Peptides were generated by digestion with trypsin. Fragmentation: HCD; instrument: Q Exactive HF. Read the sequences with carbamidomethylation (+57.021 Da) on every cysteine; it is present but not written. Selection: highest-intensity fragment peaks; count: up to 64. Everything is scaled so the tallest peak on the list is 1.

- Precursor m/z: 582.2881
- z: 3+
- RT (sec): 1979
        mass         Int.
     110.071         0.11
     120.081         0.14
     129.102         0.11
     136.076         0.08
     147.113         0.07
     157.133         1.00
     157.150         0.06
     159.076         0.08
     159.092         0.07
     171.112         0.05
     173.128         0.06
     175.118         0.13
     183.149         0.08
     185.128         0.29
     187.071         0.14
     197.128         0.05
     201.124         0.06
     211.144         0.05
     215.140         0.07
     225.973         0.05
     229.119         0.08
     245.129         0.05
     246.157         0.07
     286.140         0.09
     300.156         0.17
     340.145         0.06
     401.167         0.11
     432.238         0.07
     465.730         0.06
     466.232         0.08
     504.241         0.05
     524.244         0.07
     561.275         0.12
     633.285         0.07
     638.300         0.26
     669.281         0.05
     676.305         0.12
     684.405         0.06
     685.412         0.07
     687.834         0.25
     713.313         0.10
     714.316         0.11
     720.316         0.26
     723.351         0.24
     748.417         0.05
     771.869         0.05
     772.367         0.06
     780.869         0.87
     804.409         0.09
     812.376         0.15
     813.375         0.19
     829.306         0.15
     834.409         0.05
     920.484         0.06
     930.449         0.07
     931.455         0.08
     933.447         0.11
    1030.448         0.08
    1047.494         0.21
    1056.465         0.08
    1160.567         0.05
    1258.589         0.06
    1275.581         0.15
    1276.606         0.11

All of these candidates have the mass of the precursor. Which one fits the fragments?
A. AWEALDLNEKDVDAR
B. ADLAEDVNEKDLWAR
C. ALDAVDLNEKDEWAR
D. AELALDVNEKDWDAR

ALDAVDLNEKDEWAR, candidate C.

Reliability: 99%
Matched peaks:
  157.133 a2
  780.869 y13++
  185.128 b2
  638.300 y10++
  687.834 y11++
  723.351 y12++
  1047.494 y8
  300.156 b3
  1275.581 y10
  187.071 internal DA
  175.118 y1
  676.305 y5
  561.275 y4
  401.167 internal DAVD
  933.447 y7
  286.140 internal DAV
  804.409 y6
  229.119 internal LD
  1030.448 y8-NH3
  159.076 internal DA-CO
  159.092 imm W
  246.157 y2
  524.244 y8++
  432.238 y3
  772.367 y13-NH3++
  201.124 internal LD-CO
  1258.589 y10-NH3
  771.869 y13-H2O++
  1160.567 y9
  171.112 internal AV